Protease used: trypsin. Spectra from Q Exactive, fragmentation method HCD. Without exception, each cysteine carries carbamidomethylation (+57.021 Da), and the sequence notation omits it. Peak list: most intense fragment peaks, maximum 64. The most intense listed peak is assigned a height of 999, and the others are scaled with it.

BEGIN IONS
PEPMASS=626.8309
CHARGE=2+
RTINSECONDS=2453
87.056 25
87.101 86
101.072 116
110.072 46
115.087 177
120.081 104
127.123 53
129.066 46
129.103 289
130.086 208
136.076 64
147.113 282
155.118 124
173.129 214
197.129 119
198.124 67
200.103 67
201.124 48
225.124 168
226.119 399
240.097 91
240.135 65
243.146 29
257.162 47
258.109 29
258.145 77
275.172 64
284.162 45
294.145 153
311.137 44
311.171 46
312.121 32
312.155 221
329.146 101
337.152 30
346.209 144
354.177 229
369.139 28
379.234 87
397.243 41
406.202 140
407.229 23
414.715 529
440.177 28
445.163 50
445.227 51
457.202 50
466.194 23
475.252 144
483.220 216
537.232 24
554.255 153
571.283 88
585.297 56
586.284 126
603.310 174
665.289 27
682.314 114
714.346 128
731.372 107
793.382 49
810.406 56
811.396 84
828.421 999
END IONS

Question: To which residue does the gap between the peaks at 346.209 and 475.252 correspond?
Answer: The separation is 129.043, consistent with glutamate (E) at residue mass 129.043.

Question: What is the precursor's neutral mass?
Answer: 1251.647 Da, i.e. (m/z − 1.00728) × 2.

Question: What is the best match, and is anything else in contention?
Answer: [Gln->pyro-Glu]-QLSLPQQEAQK
Confidence: 0.99

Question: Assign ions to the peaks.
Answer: 828.421 y7; 414.715 y7++; 226.119 int(PQ); 129.103 y1-H2O; 147.113 y1; 354.177 int(PQQ); 312.155 b3; 483.220 int(PQQE); 173.129 int(LS-CO); 130.086 y1-NH3; 603.310 y5; 225.124 b2; 554.255 int(PQQEA); 294.145 b3-H2O; 346.209 y3; 475.252 y4; 406.202 y7-NH3++; 714.346 y6-NH3; 586.284 y5-NH3; 197.129 a2; 101.072 imm(Q); 682.314 int(PQQEAQ); 731.372 y6; 329.146 int(QEA); 240.097 int(QE-H2O); 811.396 y7-NH3; 258.145 y2-NH3; 198.124 int(PQ-CO); 200.103 int(AQ); 275.172 y2; 585.297 y5-H2O; 810.406 y7-H2O; 457.202 int(QQEA); 201.124 int(LS); 257.162 y2-H2O; 284.162 a3; 311.137 int(QEA-H2O); 258.109 int(QE); 407.229 b4-H2O

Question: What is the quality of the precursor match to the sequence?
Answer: Since the calculated m/z is 626.8302, the error works out to +1.1 ppm.

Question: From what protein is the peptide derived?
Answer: AP-2 complex subunit alpha-1 (AP2A1, O95782), residues 881 to 891.

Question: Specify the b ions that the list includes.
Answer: b2 and b3.